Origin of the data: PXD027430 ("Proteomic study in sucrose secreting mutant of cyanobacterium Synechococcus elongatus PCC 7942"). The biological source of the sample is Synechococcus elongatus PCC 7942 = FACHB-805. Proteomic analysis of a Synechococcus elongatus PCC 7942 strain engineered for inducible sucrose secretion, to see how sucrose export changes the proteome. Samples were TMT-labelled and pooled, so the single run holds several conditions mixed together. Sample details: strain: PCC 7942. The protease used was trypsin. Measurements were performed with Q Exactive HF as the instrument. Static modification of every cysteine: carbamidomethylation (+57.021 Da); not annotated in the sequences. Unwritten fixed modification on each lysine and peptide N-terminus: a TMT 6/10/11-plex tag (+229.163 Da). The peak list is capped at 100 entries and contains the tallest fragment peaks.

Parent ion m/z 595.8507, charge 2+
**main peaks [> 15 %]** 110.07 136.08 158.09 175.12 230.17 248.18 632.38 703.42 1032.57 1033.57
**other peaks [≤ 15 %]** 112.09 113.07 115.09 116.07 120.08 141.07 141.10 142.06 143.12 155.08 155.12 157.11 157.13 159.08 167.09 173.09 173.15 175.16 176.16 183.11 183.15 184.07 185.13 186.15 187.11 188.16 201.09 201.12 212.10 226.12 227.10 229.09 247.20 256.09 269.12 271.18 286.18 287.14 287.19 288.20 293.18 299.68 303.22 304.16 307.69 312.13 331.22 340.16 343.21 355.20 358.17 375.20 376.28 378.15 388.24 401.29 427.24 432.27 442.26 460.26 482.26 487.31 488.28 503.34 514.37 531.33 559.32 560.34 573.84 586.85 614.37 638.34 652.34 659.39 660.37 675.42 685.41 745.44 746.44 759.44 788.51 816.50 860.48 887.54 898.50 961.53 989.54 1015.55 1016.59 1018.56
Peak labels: y1 at 175.12; y2 at 304.16; y3 at 375.20; y4 at 488.28; y5 at 559.32; y6 at 660.37; y7 at 759.44; y8 at 860.48; b1 at 331.22; b2 at 432.27; b3 at 531.33; b4 at 632.38; b5 at 703.42; b6 at 816.50; b7 at 887.54; b8 at 1016.59; y1-H2O at 157.11; y1-NH3 at 158.09; y2-NH3 at 287.14; y3-NH3 at 358.17; b4-H2O at 614.37; b5-H2O at 685.41; a1 at 303.22; a3 at 503.34; a5 at 675.42; a6 at 788.51; p-H2O^2 at 586.85; internal-TAI at 286.18; imm(R-NH3) at 112.09; whole tag at 230.17
First choice: TTVTAIAER (0.99)
Mods: only the fixed ones
Intensity explained: 47%
Species: Synechococcus elongatus
Observed mass: 1189.687 Da
Order not shown by the fragments: none